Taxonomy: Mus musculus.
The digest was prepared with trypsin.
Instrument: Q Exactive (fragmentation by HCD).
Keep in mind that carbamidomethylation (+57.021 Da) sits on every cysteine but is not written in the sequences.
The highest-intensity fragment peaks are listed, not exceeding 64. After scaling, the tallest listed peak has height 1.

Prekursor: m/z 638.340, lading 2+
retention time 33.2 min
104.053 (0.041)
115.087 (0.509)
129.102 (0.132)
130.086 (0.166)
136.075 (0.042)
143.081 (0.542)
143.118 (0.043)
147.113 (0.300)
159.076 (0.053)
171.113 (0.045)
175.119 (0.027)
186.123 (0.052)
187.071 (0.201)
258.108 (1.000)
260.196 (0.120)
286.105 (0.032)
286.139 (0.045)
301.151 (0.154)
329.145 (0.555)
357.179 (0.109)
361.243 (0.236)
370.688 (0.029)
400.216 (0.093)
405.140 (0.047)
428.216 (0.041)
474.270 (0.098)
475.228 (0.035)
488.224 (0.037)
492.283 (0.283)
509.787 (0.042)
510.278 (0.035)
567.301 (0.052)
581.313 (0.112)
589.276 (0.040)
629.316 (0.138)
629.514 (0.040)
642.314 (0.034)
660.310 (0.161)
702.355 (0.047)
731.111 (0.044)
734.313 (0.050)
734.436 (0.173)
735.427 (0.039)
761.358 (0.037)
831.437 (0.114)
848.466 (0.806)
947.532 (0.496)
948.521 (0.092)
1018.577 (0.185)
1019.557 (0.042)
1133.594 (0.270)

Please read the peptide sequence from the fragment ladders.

Neutral precursor mass: 1274.665 Da, from m/z 638.340 at charge 2+.

With water plus a proton (19.018) as the starting point, the y ladder from the C-terminus reads:
y1 147.113: +128.095 = K
y2 260.196: +113.083 = L/I
y3 361.243: +101.047 = T
y4 492.283: +131.040 = M
y ion 848.466: +356.183 = a stretch of undetermined residues
y ion 947.532: +99.066 = V
y ion 1018.577: +71.045 = A
y ion 1133.594: +115.017 = D
Interval from the last y ion to the full peptide (MH+): 142.08 = a gap consistent with A + A

b ladder from the N-terminus, baseline proton = 1.007:
b2 143.081: +142.074 = a gap consistent with A + A
b3 258.108: +115.027 = D
b4 329.145: +71.037 = A
b5 428.216: +99.071 = V

Together the steps give [gap 142.074]DAV[gap 356.183]MTLK, with each open stretch written as its mass. L stands for leucine or isoleucine, which have the same mass.

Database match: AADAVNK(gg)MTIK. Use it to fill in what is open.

142.074 = AA (calculated 142.074)
356.183 = NK(gg) (calculated 356.181)
The peptide's calculated mass is 1274.665 Da.

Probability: 0.99
Matched peaks: imm. M = 104.05 | a2 = 115.09 | y1-H2O = 129.10 | y1-NH3 = 130.09 | b2 = 143.08 | AV-CO internal = 143.12 | y1 = 147.11 | AD-CO internal = 159.08 | AV internal = 171.11 | AD internal = 187.07 | b3 = 258.11 | y2 = 260.20 | DAV internal = 286.14 | a4 = 301.15 | b4 = 329.15 | ADAV internal = 357.18 | y3 = 361.24 | a5 = 400.22 | b5 = 428.22 | y7^2 = 474.27 | NK(gg)M internal = 488.22 | y4 = 492.28 | y8^2 = 509.79 | y9^2 = 567.30 | NK(gg)MT internal = 589.28 | y6-NH3 = 831.44 | y6 = 848.47 | y7 = 947.53 | y8 = 1018.58 | y9 = 1133.59